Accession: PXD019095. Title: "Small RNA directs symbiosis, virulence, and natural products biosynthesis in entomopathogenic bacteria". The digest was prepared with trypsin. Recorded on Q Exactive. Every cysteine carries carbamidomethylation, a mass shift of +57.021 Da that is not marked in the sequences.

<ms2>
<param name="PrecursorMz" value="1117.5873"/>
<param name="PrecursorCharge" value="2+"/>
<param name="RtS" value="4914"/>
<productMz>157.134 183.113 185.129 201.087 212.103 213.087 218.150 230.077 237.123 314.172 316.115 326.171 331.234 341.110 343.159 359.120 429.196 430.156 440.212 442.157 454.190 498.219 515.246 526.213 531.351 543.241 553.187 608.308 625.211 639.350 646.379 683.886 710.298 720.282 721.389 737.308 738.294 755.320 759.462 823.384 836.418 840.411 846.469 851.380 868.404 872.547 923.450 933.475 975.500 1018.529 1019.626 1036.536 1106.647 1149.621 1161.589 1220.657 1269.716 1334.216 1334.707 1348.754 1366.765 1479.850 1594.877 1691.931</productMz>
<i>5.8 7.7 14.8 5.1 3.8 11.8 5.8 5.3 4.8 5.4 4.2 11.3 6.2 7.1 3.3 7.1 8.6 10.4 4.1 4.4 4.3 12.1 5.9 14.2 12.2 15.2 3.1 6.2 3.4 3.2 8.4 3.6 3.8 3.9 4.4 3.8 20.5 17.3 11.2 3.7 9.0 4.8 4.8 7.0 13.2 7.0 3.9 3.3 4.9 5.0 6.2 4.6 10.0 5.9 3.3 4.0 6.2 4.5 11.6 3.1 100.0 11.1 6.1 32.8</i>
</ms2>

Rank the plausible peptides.
#1 IAEDNPDLPYSFILDSLLAK	0.99

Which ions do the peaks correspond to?
| m/z | ion |
|---|---|
| 1366.765 | y12 |
| 1691.931 | y15 |
| 738.294 | b7-NH3 |
| 755.320 | b7 |
| 543.241 | b5 |
| 185.129 | b2 |
| 526.213 | b5-NH3 |
| 868.404 | b8 |
| 531.351 | y5 |
| 213.087 | internal PD |
| 326.171 | internal PDL |
| 759.462 | y7 |
| 1479.850 | y13 |
| 430.156 | internal AEDN |
| 1106.647 | y10 |
| 429.196 | b4 |
| 646.379 | y6 |
| 341.110 | internal EDN-H2O |
| 359.120 | internal EDN |
| 872.547 | y8 |
| 851.380 | b8-NH3 |
| 1269.716 | y11 |
| 608.308 | internal PYSFI |
| 331.234 | y3 |
| 1594.877 | y14 |
| 515.246 | a5 |
| 218.150 | y2 |
| 157.134 | a2 |
| 314.172 | b3 |
| 230.077 | internal DN |
| 201.087 | internal AE |
| 846.469 | y15++ |
| 840.411 | a8 |
| 442.157 | internal DNPD |
| 721.389 | internal PYSFIL |
| 316.115 | internal AED |
| 440.212 | internal NPDL |
| 212.103 | internal NP |
| 737.308 | b7-H2O |
| 683.886 | y12++ |
| 1348.754 | y12-H2O |

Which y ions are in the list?
y2, y3, y5, y6, y7, y8, y10, y11, y12, y13, y14 and y15.

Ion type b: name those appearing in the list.
b2, b3, b4, b5, b7 and b8.